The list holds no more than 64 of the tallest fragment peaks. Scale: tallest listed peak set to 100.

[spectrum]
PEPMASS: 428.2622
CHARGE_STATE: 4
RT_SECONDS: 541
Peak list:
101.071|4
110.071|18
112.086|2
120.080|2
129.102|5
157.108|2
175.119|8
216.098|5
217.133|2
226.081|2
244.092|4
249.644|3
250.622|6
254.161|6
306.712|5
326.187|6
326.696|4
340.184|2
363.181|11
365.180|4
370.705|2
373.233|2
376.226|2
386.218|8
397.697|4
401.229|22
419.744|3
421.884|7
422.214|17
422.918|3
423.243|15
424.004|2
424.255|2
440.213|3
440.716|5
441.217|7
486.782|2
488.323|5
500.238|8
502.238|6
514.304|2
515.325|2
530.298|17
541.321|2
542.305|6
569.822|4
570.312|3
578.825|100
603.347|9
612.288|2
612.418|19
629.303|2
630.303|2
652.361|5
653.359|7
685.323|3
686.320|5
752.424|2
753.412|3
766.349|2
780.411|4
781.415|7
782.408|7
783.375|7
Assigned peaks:
101.071: imm(Q)
112.086: imm(R-NH3)
157.108: y_1-H2O
175.119: y_1
386.218: y_10(3+)
424.004: parent-NH3(4+)
424.255: parent-NH3(4+)+i
486.782: y_8(2+)
530.298: y_9(2+)
541.321: y_4-NH3
569.822: y_10-H2O(2+)
570.312: y_10-NH3(2+)
578.825: y_10(2+)
Ranked matches:
  RLRKPSDSVIVQRR	highly likely, 90%
Modifications: none
Elemental formula: C72H132N28O20
Monoisotopic mass: 1709.0173 Da
Mass error: +1.4 ppm
Share of listed intensity explained: 35%
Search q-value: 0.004
Measured neutral mass: 1709.020 Da
Order not shown by the fragments: R1-K4, D7-R13
Probably co-isolated: RPFPPGQHGMR, 3+, precursor 427.22. Ions: b_2 254.161, y_3 363.181, b_3 401.229, y_4 500.238, y_6 685.323, b_7 780.411

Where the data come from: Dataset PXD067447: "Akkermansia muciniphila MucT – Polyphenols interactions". The sample material stems from Akkermansia muciniphila ATCC BAA-835. Sample conditions: strain: MucT (ATCC BAA-835); material: cells; medium: basal medium; treatment: vehicle control; time: 21 h. Proteolysis: trypsin. Acquired on Orbitrap Exploris 480 with HCD.